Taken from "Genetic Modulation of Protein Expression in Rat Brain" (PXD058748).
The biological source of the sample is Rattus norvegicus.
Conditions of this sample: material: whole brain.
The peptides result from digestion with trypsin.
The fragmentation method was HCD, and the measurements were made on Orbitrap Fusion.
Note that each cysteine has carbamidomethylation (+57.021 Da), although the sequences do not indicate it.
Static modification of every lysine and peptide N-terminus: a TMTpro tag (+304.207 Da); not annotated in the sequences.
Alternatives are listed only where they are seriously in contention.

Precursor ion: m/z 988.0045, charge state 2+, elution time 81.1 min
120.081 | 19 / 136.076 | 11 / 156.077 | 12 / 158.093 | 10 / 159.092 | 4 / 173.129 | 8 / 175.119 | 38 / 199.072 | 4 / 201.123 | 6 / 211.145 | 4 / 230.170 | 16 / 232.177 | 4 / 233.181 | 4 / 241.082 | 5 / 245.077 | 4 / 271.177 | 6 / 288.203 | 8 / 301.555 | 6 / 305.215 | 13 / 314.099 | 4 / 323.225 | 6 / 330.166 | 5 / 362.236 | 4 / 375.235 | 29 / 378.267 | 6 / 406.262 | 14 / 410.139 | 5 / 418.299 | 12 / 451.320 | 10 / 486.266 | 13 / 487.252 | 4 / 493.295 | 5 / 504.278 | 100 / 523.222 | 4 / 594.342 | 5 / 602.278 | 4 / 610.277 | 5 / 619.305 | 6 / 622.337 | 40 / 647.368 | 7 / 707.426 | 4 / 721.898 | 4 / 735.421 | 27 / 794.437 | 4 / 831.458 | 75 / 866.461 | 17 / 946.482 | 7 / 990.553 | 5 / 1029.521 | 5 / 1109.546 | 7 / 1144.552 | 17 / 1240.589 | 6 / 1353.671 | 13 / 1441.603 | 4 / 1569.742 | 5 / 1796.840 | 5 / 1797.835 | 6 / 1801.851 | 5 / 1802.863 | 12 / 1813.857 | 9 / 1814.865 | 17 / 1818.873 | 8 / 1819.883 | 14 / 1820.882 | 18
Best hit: TSELMYDVLDESLR
Assignment confidence: very high
Other candidates: none in contention
Formula: C79[13C]7H140N18[15N]2O30S
Calculated mass: 1973.9940 Da
Share of listed intensity explained: 69%
Neutral mass: 1973.994 Da
Order taken from the database: V8-L9
Peak labels: 136.076 = Y immonium; 158.093 = y1-NH3; 173.129 = SL-CO internal; 175.119 = y1; 201.123 = SL internal; 245.077 = DE internal; 271.177 = y2-NH3; 288.203 = y2; 305.215 = whole tag; 330.166 = SEL internal; 375.235 = y3; 378.267 = a1; 406.262 = b1; 410.139 = MYD internal; 486.266 = y4-H2O; 487.252 = y4-NH3; 493.295 = b2; 504.278 = y4; 523.222 = LMYD internal; 594.342 = a3; 602.278 = y5-NH3; 619.305 = y5; 622.337 = b3; 707.426 = a4; 735.421 = b4; 831.458 = y7; 866.461 = b5; 946.482 = y8; 1029.521 = b6; 1109.546 = y9; 1144.552 = b7; 1240.589 = y10; 1353.671 = y11; 1569.742 = y13